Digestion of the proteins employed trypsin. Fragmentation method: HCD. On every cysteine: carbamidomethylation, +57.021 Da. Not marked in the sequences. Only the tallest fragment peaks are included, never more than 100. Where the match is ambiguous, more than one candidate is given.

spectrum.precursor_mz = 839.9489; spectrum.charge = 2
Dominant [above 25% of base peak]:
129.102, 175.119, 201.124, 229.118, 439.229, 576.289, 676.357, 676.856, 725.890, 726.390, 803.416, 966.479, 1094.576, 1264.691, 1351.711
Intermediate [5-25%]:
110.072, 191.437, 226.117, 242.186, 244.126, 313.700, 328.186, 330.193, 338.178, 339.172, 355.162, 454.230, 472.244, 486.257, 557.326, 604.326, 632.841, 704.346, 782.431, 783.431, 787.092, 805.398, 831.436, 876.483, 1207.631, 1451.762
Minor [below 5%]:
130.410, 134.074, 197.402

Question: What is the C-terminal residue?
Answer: Arginine, written R.

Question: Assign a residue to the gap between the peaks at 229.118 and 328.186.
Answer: The two peaks differ by 99.068; this matches valine (V), residue mass 99.068.

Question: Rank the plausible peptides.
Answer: DIVSGLKYVQHTYR - 0.99

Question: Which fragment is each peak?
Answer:
110.072 imm(H)
175.119 y1
201.124 a2
229.118 b2
242.186 LK internal
328.186 b3
338.178 y2
439.229 y3
454.230 b5-18
472.244 b5
576.289 y4
604.326 y9^2+
632.841 y10^2+
676.357 y11^2+
676.856 y11^2+ M+1
704.346 y5
725.890 y12^2+
726.390 y12^2+ M+1
782.431 y13^2+
803.416 y6
831.436 p-17^2+
876.483 b8
966.479 y7
1094.576 y8
1264.691 y10
1351.711 y11

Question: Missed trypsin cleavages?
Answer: Missed cleavages: 1; C-terminal to K7.

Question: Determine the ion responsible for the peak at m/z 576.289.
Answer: Peak m/z 576.289 -> y4: the last 4 residues (HTYR), charge 1+.

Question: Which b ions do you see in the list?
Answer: b2, b3, b5 and b8.